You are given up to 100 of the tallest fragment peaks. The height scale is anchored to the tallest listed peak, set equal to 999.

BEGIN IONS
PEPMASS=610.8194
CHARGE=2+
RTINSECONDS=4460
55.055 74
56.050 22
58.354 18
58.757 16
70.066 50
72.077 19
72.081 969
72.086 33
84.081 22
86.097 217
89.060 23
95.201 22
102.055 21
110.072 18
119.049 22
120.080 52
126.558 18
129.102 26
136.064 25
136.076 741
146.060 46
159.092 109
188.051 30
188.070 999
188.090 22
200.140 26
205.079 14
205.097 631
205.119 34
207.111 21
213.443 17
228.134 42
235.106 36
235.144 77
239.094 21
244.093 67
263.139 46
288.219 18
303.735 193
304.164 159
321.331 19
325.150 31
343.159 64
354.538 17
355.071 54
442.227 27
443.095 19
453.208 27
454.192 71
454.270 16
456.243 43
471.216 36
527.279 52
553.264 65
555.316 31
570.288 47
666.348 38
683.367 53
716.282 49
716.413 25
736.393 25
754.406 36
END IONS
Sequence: QVGGEVLAYVW (firm)
Monoisotopic mass: 1219.6237 Da
Precursor mass error: +0.4 ppm
Backbone bonds with an ion: 7 of 10
Taxon: Fructobacillus tropaeoli
Measured neutral mass: 1219.624 Da
Residues the ladder does not order: Q1-V2, G3-E5
Ion assignments:
* 72.081 = imm V
* 86.097 = imm L/I
* 102.055 = imm E
* 136.076 = imm Y
* 159.092 = imm W
* 200.140 = a2
* 205.097 = y1
* 207.111 = AY-CO internal
* 228.134 = b2
* 235.106 = AY internal
* 235.144 = YV-CO internal
* 244.093 = GGE internal
* 263.139 = YV internal
* 304.164 = y2
* 325.150 = b4-NH3
* 343.159 = VGGE internal
* 453.208 = b5-H2O
* 454.192 = b5-NH3
* 471.216 = b5
* 553.264 = b6-NH3
* 570.288 = b6
* 666.348 = b7-NH3
* 683.367 = b7
* 736.393 = b8-H2O
* 754.406 = b8

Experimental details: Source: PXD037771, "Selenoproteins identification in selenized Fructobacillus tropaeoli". Species of origin: Fructobacillus tropaeoli. The peptides come from proteins digested with trypsin. Instrument: Q Exactive HF, HCD.